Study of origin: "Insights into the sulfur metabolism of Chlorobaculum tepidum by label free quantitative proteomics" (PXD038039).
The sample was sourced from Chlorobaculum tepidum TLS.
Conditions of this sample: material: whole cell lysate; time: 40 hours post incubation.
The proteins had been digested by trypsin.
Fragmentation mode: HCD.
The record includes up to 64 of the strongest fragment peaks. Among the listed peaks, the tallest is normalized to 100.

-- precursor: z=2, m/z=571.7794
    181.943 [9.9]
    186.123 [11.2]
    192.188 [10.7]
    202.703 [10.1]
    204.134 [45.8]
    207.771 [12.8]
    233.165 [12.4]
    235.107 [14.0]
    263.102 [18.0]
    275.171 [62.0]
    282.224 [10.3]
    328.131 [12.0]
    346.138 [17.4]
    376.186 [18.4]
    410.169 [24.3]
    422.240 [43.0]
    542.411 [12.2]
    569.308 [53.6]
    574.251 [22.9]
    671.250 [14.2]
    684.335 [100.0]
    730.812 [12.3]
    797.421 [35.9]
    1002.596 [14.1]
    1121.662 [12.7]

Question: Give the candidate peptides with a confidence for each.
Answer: {"(pyro)-QSFLDFFAGK": 0.99}

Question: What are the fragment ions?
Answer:
186.12 y2-18
204.13 y2
235.11 int SF
263.10 int DF
275.17 y3
328.13 b3-18
346.14 b3
376.19 int FLD
410.17 int DFF
422.24 y4
569.31 y5
574.25 b5
684.34 y6
797.42 y7

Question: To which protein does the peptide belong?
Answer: Alanine--tRNA ligase (alaS, Q8KG04), residues 8 to 17.